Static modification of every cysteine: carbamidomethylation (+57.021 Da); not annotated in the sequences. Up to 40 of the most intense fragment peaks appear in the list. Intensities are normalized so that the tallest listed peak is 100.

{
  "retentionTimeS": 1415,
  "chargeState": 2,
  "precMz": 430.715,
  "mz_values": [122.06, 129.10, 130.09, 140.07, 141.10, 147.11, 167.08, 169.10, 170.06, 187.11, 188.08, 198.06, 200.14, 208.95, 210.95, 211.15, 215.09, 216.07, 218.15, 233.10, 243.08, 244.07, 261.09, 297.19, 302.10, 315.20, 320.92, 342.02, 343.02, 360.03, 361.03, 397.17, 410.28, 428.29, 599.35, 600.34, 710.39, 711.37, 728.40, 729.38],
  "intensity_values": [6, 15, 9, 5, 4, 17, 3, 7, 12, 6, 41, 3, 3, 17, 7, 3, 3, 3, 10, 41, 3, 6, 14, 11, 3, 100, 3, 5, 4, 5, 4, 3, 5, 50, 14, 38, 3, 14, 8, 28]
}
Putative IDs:
#1 MEGN[Deamidated]LPAK, 99%
Modifications: deamidation on N4
Elemental formula: C36H61N9O13S
Calculated mass: 859.4110 Da
Protein match: G protein-activated inward rectifier potassium channel 1 (KCNJ3, P48549)
Precursor neutral mass: 859.415 Da
Peak identities:
y1-18: 129.10
y1-17: 130.09
PA-28 internal: 141.10
y1: 147.11
PA internal: 169.10
y2-18: 200.14
LP internal: 211.15
y2: 218.15
a2: 233.10
b2-18: 243.08
b2: 261.09
y3-18: 297.19
EGN[Deamidated] internal: 302.10
y3: 315.20
y4-18: 410.28
y4: 428.29
y6: 600.34
y7-18: 711.37
y7: 729.38

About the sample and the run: Material from Homo sapiens was analysed. Proteolytic enzyme: trypsin. The technique used to fragment the peptides was HCD.